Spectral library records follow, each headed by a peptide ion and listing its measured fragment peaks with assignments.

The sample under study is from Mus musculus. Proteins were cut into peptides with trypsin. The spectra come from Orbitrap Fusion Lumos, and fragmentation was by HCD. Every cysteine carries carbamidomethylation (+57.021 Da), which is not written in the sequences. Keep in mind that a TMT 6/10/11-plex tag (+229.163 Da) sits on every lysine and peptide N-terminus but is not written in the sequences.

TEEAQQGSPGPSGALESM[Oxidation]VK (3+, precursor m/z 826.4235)
155.081	161	int(PG)
157.097	98	int(SP-CO)
178.200	703	?
178.207	141	?
185.092	99	int(SP)
224.103	140	int(GSP-H2O)
230.170	401	tag ion
242.114	108	int(GSP)
313.151	174	int(PSGA)
321.156	87	?
331.219	159	b1
376.276	885	y1
378.178	96	?
396.188	105	int(PGPSG)
460.261	370	b2
467.225	201	int(PGPSGA)
475.344	391	y2
485.236	107	?
487.244	106	?
552.314	170	?
558.381	264	y3-CH4SO
561.309	128	a3
580.310	126	?
589.303	785	b3
589.786	190	?
622.379	174	y3
632.344	194	y10(2+)
645.413	653	y4-CH4SO
660.340	673	b4
677.373	223	?
677.884	298	?
709.347	107	?
709.412	506	y4
709.883	308	?
760.403	235	a5
774.456	520	y5-CH4SO
788.399	905	b5
793.419	122	?
805.425	154	?
838.454	359	y5
887.540	404	y6-CH4SO
888.466	120	a6
916.457	516	b6
951.539	210	y6
958.578	125	y7-CH4SO
973.479	703	b7
1015.598	230	y8-CH4SO
1032.516	667	a8
1042.500	396	b8-H2O
1044.486	105	?
1060.511	999	b8
1079.599	203	y8
1102.631	155	y9-CH4SO
1180.576	93	?
1199.682	172	y10-CH4SO
1200.683	196	y10-CH4SO+i
1215.589	123	?
1256.705	156	y11-CH4SO
1257.712	196	y11-CH4SO+i
1263.677	89	y10
1320.706	98	y11
1353.758	244	y12-CH4SO
1417.756	101	y12
1418.760	122	y12+i
Conf.: very high

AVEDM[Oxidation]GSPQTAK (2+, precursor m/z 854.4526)
178.203	125	?
226.118	19	?
230.169	220	tag ion
273.212	69	a1
301.207	169	b1
372.280	64	a2
376.275	134	y1
400.275	128	b2
447.313	84	y2
501.323	48	a3
529.318	95	b3
548.360	75	y3
572.359	34	?
598.340	16	?
616.349	99	a4
619.352	23	?
644.345	273	b4
727.382	32	b5-CH4SO
757.439	20	?
771.454	32	?
773.471	339	y5
779.435	14	?
784.404	59	b6-CH4SO
786.444	17	?
790.454	20	?
800.441	28	?
813.448	90	?
822.453	999	p-CH4SO(2+)
843.440	66	?
845.447	23	p-H2O(2+)
846.941	47	?
860.504	36	y6
871.435	136	b7-CH4SO
907.441	14	a7
917.524	121	y7
935.434	43	b7
943.505	16	?
982.554	15	?
985.513	19	?
1000.562	140	y8-CH4SO
1064.559	28	y8
1068.554	17	?
1096.546	49	b9-CH4SO
1115.589	80	y9-CH4SO
1153.563	15	?
1179.587	24	y9
1197.597	32	b10-CH4SO
1226.623	16	?
1244.631	86	y10-CH4SO
1250.619	14	?
1268.627	28	b11-CH4SO
1286.640	27	?
1308.625	15	y10
1343.700	71	y11-CH4SO
1414.736	56	?
1468.751	22	?
1470.767	19	?
1471.764	24	?
1485.774	85	?
1486.772	126	?
1488.785	80	?
1489.781	133	?
1550.772	27	?
1553.773	20	?
Conf.: very high

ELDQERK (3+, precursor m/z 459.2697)
158.093	33	?
173.150	40	?
175.119	62	?
178.200	79	?
178.207	32	?
186.153	40	?
188.160	38	?
230.170	765	tag ion
237.168	34	?
258.179	49	y2-NH3(2+)
266.692	86	y2(2+)
331.218	135	y3(2+)
359.213	398	b1
376.276	456	y1
377.724	100	?
386.237	74	y4-H2O(2+)
395.243	619	y4(2+)
414.210	32	int(QER)
432.220	135	?
444.302	72	a2
472.297	248	b2
473.329	42	?
489.323	53	?
500.767	47	b6(2+)
509.298	142	y6(2+)
509.772	689	?
515.349	148	y2-NH3
573.820	136	?
587.324	999	b3
600.825	62	?
601.326	74	?
602.330	96	?
604.351	109	?
609.338	307	?
610.843	375	?
611.342	605	?
617.339	36	?
631.352	67	?
634.361	82	?
635.360	125	?
640.354	35	?
644.393	160	y3-NH3
660.332	50	?
687.388	34	a4
715.382	178	b4
755.425	81	?
772.451	56	y4-NH3
816.429	49	a5
844.424	91	b5
846.403	34	?
860.410	62	?
863.419	65	?
863.473	34	?
864.418	112	?
887.478	62	y5-NH3
992.513	37	?
1042.516	43	?
1048.537	51	?
1049.535	70	?
1059.542	142	?
1061.540	96	?
1063.542	34	?
1065.562	156	?
1067.556	261	?
Conf.: very high

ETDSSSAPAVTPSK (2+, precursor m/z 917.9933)
121.760	35	?
122.156	42	?
136.062	62	?
136.673	56	?
140.511	51	?
144.771	50	?
148.001	48	?
148.009	50	?
148.019	44	?
150.531	52	?
152.056	118	?
153.375	48	?
167.555	52	?
173.466	46	?
178.198	119	?
178.204	784	?
184.871	61	?
202.496	51	?
230.170	446	tag ion
241.833	54	?
305.024	55	?
331.218	81	a1
359.213	202	b1
376.275	144	y1
463.308	66	y2
560.361	999	y3
575.288	484	b3
605.689	63	?
617.381	87	?
661.408	415	y4
662.319	142	b4
728.986	68	?
749.352	236	b5
760.478	110	y5
808.389	149	a6
818.373	171	b6-H2O
831.516	114	y6
836.383	388	b6
861.414	70	?
879.424	205	a7
889.411	212	b7-H2O
907.421	614	b7
908.985	134	p-H2O(2+)
928.566	632	y7
999.608	141	y8
1075.511	447	b9
1173.662	129	y10
1174.578	341	b10
1231.600	73	?
1232.819	68	?
1260.703	116	y11
1275.626	176	b11
1476.772	111	y13
1546.676	76	?
1626.819	74	?
1676.841	87	?
1677.853	175	?
1680.868	74	?
Conf.: very high

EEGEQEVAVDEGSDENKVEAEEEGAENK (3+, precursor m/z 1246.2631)
138.511	85	?
173.149	102	?
174.160	97	?
178.200	999	?
178.206	512	?
230.170	867	tag ion
331.218	85	a1
359.213	256	b1
376.275	315	y1
460.261	80	a2
473.290	93	y2-NH3
488.255	250	b2
490.319	265	y2
619.360	128	y3
632.390	81	?
674.319	299	b4
747.418	232	y5
774.382	135	a5
802.378	251	b5
815.332	148	?
835.918	110	?
876.463	147	y6
903.426	84	a6
931.421	629	b6
953.505	123	?
1005.502	146	y7
1017.525	115	y14(2+)
1018.024	245	y14(2+)+i
1030.488	499	b7
1084.560	187	?
1101.526	499	b8
1110.036	89	y16-NH3(2+)
1134.541	136	y8
1138.550	121	y17-NH3(2+)
1147.063	184	y17(2+)
1152.542	119	b17(2+)
1153.052	221	b17(2+)+i
1171.592	124	?
1172.595	164	a9
1200.596	243	b9
1202.581	169	y18-H2O(2+)
1205.583	220	y9
1211.583	106	y18(2+)
1212.084	222	y18(2+)+i
1240.594	573	p-NH3(3+)
1266.607	102	b19(2+)
1269.609	86	?
1315.619	346	b10
1318.634	102	y20(2+)
1334.624	221	y10
1346.812	79	?
1354.146	116	y21(2+)
1366.646	105	b21(2+)
1433.694	134	y11
1444.663	89	b11
1496.185	84	?
1596.821	120	?
1597.827	206	?
1624.740	106	?
1703.743	107	b14
1773.818	96	?
1781.821	92	?
1790.326	219	?
1791.832	98	?
Conf.: very high